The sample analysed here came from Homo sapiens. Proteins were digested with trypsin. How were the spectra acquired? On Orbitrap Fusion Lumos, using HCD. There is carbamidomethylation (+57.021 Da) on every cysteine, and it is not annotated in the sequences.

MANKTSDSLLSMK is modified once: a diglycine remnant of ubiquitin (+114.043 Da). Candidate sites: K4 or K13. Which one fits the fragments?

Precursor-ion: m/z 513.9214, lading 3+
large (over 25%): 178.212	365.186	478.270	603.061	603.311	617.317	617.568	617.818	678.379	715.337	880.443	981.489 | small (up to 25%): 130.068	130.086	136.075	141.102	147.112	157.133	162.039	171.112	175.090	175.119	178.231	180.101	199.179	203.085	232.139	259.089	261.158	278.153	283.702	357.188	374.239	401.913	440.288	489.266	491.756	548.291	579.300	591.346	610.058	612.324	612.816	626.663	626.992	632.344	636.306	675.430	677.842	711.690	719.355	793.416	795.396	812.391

The modified residue is K4: MANK[GG]TSDSLLSMK. Supporting ion data: y3 at 365.186, y4 at 478.270 and y8 at 880.443. Fit: K4, not K13.

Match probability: 0.99
Fragment annotation:
- y1-NH3, 130.09
- y1, 147.11
- a2, 175.09
- b2, 203.09
- y2, 278.15
- y3, 365.19
- y4, 478.27
- y5, 591.35
- y10-H2O²⁺, 603.31
- y10²⁺, 612.32
- y6, 678.38
- y7, 793.42
- y8, 880.44
- y9, 981.49